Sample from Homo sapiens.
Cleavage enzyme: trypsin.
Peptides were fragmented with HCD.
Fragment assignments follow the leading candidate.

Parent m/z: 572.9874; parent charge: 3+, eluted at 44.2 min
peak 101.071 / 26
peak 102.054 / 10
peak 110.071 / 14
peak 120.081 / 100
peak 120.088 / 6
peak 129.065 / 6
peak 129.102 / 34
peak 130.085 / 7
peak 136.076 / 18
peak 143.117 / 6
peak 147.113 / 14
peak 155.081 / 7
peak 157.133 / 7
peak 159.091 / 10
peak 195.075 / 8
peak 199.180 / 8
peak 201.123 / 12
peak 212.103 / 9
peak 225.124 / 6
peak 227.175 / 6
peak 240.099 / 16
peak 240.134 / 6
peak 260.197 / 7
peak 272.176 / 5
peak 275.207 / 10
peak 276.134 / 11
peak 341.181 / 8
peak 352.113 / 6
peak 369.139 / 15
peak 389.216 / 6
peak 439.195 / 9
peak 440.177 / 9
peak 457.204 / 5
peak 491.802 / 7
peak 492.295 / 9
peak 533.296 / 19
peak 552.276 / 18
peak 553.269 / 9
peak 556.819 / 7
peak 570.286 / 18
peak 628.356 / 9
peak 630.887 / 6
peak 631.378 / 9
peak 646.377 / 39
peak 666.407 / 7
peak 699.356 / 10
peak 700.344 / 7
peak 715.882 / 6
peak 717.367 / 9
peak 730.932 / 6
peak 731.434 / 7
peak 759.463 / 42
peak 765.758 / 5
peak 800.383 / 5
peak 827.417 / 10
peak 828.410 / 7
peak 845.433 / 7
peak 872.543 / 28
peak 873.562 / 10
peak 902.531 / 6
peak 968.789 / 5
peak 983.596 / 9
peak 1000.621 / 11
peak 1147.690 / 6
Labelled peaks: a1 = 101.07 | Imm-E = 102.05 | Imm-F = 120.08 | y1-H2O = 129.10 | y1-NH3 = 130.09 | y1 = 147.11 | int. LL-CO = 199.18 | int. LL = 227.18 | b2-NH3 = 240.10 | y2 = 275.21 | int. FQ = 276.13 | b3-NH3 = 369.14 | b4-H2O = 439.20 | b4-NH3 = 440.18 | b4 = 457.20 | y8-H2O^2 = 491.80 | y8-NH3^2 = 492.30 | y4 = 533.30 | b5-H2O = 552.28 | b5-NH3 = 553.27 | b5 = 570.29 | y5-H2O = 628.36 | y10^2 = 630.89 | y5 = 646.38 | y11^2 = 666.41 | b6-H2O = 699.36 | b6 = 717.37 | y12^2 = 730.93 | y12^2 13C = 731.43 | y6 = 759.46 | b7-H2O = 827.42 | y7 = 872.54 | y8-NH3 = 983.60 | y8 = 1000.62 | y9 = 1147.69
Ranked matches:
1. QQEALFQLLIEEKK | 99%
Molecular formula: C78H129N19O24
Calculated mass: 1715.9458 Da
Precursor mass error: -3.2 ppm
Matched intensity: 72%
Cleavages seen: 11 of 13
Protein: Inositol polyphosphate 1-phosphatase (INPP1, P49441)
Location: 24-37
Taxon: Homo sapiens
Neutral mass: 1715.940 Da
Residues whose order the peaks leave open: none